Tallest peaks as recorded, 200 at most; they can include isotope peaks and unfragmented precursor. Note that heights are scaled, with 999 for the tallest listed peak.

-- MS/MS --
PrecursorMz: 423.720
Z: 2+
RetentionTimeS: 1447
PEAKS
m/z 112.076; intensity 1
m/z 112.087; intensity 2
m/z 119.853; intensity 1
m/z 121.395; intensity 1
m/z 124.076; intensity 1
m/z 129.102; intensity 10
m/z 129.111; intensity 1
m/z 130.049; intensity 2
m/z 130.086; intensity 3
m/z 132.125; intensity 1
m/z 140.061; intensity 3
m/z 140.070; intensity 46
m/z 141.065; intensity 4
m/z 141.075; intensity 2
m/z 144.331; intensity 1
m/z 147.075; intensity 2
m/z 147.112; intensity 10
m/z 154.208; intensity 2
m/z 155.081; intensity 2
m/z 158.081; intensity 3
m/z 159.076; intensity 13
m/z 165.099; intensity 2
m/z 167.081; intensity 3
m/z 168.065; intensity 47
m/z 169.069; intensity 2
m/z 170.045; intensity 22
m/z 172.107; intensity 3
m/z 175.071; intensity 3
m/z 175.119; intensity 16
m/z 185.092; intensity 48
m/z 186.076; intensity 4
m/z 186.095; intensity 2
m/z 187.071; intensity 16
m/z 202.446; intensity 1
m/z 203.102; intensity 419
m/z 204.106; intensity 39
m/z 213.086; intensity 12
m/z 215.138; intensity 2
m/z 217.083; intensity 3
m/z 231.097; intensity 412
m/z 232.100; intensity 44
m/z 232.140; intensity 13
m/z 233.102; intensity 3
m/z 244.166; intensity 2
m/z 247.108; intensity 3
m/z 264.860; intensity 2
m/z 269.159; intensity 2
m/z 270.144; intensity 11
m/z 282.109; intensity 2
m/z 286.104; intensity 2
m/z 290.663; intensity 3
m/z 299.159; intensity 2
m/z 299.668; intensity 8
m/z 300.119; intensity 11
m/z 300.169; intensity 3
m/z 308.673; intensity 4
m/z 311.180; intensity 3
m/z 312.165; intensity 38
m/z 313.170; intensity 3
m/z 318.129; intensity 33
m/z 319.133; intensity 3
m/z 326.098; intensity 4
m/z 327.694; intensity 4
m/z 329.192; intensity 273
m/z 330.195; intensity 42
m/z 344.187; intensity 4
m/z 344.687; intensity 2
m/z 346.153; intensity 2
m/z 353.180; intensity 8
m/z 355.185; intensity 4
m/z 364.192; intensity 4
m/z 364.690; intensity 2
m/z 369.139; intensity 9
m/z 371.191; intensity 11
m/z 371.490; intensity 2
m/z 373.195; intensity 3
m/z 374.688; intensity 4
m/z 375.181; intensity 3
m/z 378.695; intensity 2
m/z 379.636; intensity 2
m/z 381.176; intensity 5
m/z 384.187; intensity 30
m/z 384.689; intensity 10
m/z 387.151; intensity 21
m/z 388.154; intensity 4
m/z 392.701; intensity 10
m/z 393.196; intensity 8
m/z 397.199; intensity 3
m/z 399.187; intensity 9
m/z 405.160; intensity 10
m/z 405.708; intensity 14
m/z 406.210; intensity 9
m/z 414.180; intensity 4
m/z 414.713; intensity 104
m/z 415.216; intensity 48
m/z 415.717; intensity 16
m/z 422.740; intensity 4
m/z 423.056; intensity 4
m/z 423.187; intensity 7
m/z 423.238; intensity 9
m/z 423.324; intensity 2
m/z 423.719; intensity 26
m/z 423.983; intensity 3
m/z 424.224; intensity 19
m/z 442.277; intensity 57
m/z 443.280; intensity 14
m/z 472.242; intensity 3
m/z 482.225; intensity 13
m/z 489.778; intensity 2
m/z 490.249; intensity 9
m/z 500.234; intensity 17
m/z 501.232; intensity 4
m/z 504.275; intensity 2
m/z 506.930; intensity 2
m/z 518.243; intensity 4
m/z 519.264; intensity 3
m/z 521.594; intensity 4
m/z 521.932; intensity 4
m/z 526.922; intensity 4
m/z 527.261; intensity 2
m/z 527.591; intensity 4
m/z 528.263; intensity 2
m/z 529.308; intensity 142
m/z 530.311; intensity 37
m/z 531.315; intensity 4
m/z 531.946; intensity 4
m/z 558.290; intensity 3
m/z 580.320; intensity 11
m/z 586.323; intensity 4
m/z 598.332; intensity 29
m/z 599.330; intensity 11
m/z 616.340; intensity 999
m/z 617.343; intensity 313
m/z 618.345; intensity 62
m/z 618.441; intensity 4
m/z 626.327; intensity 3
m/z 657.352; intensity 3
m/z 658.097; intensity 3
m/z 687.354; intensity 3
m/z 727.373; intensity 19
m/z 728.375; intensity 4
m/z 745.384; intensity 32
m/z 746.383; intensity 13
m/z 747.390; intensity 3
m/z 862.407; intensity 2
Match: TESSLPGR, probability 99%
Modifications: none
Elemental formula: C34H59N11O14
Backbone bonds with an ion: 7 of 7
Protein match: C-Jun-amino-terminal kinase-interacting protein 3 (MAPK8IP3, Q9UPT6)
Residues: 193-200
Species: Homo sapiens
Annotated peaks:
175.119,y1
232.140,y2
329.192,y3
442.277,y4
529.308,y5
616.340,y6
308.673,y6²⁺
745.384,y7
373.195,y7²⁺
231.097,b2
318.129,b3
405.160,b4
518.243,b5
311.180,y3-H2O
312.165,y3-NH3
598.332,y6-H2O
299.668,y6-H2O²⁺
727.373,y7-H2O
364.192,y7-H2O²⁺
213.086,b2-H2O
300.119,b3-H2O
387.151,b4-H2O
500.234,b5-H2O
203.102,a2
490.249,a5
414.713,precursor-H2O²⁺
423.719,precursor²⁺
147.075,int. SS-CO
155.081,int. PG
175.071,int. SS
217.083,int. ES
112.087,R-NH3 immonium
204.106,a2 M+1
232.100,b2 M+1
233.102,b2 M+2
300.169,y6-H2O²⁺ M+1
313.170,y3-NH3 M+1
319.133,b3 M+1
330.195,y3 M+1
364.690,y7-H2O²⁺ M+1
388.154,b4-H2O M+1
415.216,precursor-H2O²⁺ M+1
415.717,precursor-H2O²⁺ M+2
424.224,precursor²⁺ M+1
443.280,y4 M+1
501.232,b5-H2O M+1
530.311,y5 M+1
531.315,y5 M+2
599.330,y6-H2O M+1
617.343,y6 M+1
618.345,y6 M+2
728.375,y7-H2O M+1
746.383,y7 M+1
747.390,y7 M+2

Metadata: The biological source of the sample is Homo sapiens. Ions fragmented via HCD.